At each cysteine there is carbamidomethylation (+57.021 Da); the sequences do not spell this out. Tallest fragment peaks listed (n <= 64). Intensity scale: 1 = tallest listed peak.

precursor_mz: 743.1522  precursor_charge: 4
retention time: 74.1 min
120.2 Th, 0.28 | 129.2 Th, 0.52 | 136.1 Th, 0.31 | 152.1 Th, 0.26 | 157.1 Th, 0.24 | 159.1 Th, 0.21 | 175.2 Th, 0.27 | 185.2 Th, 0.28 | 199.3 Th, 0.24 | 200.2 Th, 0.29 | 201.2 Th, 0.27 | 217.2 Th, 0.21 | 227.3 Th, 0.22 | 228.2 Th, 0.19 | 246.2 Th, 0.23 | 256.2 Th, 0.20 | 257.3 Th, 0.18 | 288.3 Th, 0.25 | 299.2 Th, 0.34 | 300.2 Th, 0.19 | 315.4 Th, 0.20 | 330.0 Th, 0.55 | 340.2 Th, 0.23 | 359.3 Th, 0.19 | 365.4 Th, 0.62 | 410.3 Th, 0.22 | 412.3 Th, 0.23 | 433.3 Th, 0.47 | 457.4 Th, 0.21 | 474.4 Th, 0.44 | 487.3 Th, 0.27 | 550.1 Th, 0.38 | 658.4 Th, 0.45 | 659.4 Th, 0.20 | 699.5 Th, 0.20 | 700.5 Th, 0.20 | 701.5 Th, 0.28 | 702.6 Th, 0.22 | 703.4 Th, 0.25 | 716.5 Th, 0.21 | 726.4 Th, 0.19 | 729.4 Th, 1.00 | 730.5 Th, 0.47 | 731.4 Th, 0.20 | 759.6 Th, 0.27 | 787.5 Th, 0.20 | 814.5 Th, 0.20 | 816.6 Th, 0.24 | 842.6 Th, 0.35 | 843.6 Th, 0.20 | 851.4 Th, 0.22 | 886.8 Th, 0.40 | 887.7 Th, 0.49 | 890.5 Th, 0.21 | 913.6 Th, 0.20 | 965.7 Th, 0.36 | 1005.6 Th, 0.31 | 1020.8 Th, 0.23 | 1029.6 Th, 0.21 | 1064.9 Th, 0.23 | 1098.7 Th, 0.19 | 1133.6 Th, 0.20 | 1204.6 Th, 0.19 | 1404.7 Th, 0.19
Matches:
1) RYIPQAIAQGVAAIIAEAKDEATDGEIR (90%)
PTMs: none | Formula: C129H213N37O43 | Precursor error: +6.0 ppm | Share of listed intensity explained: 56% | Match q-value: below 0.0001 | Protein's organism: Escherichia coli | Measured neutral mass: 2968.580 Da | Order taken from the database: R1-I3, P4-Q5, Q9-G10, A13-I14, A16-E17, E21-D24, G25-E26
Fragment matches:
120.2 Th, 0.28 = unknown | 129.2 Th, 0.52 = a1 | 136.1 Th, 0.31 = Y immonium | 152.1 Th, 0.26 = unknown | 157.1 Th, 0.24 = y1-H2O | 159.1 Th, 0.21 = unknown | 175.2 Th, 0.27 = y1 | 185.2 Th, 0.28 = unknown | 199.3 Th, 0.24 = unknown | 200.2 Th, 0.29 = unknown | 201.2 Th, 0.27 = unknown | 217.2 Th, 0.21 = b3++ | 227.3 Th, 0.22 = unknown | 228.2 Th, 0.19 = unknown | 246.2 Th, 0.23 = unknown | 256.2 Th, 0.20 = unknown | 257.3 Th, 0.18 = unknown | 288.3 Th, 0.25 = y2 | 299.2 Th, 0.34 = unknown | 300.2 Th, 0.19 = unknown | 315.4 Th, 0.20 = unknown | 330.0 Th, 0.55 = b5++ | 340.2 Th, 0.23 = unknown | 359.3 Th, 0.19 = unknown | 365.4 Th, 0.62 = b6++ | 410.3 Th, 0.22 = unknown | 412.3 Th, 0.23 = unknown | 433.3 Th, 0.47 = b3 | 457.4 Th, 0.21 = b8++ | 474.4 Th, 0.44 = y4 | 487.3 Th, 0.27 = unknown | 550.1 Th, 0.38 = b10++ | 658.4 Th, 0.45 = b5 | 659.4 Th, 0.20 = b5 M+1 | 699.5 Th, 0.20 = unknown | 700.5 Th, 0.20 = unknown | 701.5 Th, 0.28 = a6 | 702.6 Th, 0.22 = unknown | 703.4 Th, 0.25 = unknown | 716.5 Th, 0.21 = unknown | 726.4 Th, 0.19 = unknown | 729.4 Th, 1.00 = b6 | 730.5 Th, 0.47 = b6 M+1 | 731.4 Th, 0.20 = unknown | 759.6 Th, 0.27 = y14++ | 787.5 Th, 0.20 = unknown | 814.5 Th, 0.20 = a7 or y24+++ | 816.6 Th, 0.24 = unknown | 842.6 Th, 0.35 = b7 | 843.6 Th, 0.20 = b7 M+1 | 851.4 Th, 0.22 = y16++ | 886.8 Th, 0.40 = y17++ | 887.7 Th, 0.49 = unknown | 890.5 Th, 0.21 = y8 | 913.6 Th, 0.20 = b8 | 965.7 Th, 0.36 = unknown | 1005.6 Th, 0.31 = y9 | 1020.8 Th, 0.23 = unknown | 1029.6 Th, 0.21 = unknown | 1064.9 Th, 0.23 = y21++ | 1098.7 Th, 0.19 = b10 | 1133.6 Th, 0.20 = y10 | 1204.6 Th, 0.19 = y11 | 1404.7 Th, 0.19 = y13

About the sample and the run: Organism of origin: Escherichia coli. Conditions of this sample: material: cell pellet; medium: Mueller-Hinton II broth; time: overnight culture. Peptides were produced with trypsin as the protease. MS2 spectra: HCD, acquired on Orbitrap Fusion Lumos. Fragments were measured at unit resolution, so match them within 0.5 m/z.